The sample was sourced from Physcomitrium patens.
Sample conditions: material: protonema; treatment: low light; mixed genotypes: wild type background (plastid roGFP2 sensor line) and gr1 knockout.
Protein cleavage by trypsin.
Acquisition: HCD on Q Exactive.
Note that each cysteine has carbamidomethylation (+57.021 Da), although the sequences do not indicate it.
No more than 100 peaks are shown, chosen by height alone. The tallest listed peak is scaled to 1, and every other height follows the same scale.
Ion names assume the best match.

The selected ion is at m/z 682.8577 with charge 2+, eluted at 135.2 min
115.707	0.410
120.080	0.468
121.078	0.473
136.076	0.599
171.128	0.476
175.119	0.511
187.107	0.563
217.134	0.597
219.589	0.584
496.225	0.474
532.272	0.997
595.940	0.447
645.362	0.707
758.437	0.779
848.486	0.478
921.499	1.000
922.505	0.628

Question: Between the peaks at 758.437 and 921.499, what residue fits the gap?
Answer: Measured gap 163.062 versus residue mass 163.063: a match to tyrosine (Y).

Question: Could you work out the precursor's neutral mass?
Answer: 1363.701 Da, where the mass equals 2 times (m/z − 1.00728).

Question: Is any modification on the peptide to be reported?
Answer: No modifications to list.

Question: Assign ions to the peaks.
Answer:
imm(Y)	136.08
y1	175.12
b2	187.11
y4	532.27
y5	645.36
y6	758.44
y7	921.50
y7 M+1	922.51

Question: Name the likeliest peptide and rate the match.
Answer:
#1 VSEQYLLDIER | 99%

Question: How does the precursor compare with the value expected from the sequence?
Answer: m/z calculated: 682.8564. Resulting error: +1.8 ppm.

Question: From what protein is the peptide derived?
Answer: L-ascorbate peroxidase (LOC112273527, A0A7I4C0D3), residues 11 to 21.

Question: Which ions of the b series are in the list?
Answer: b2.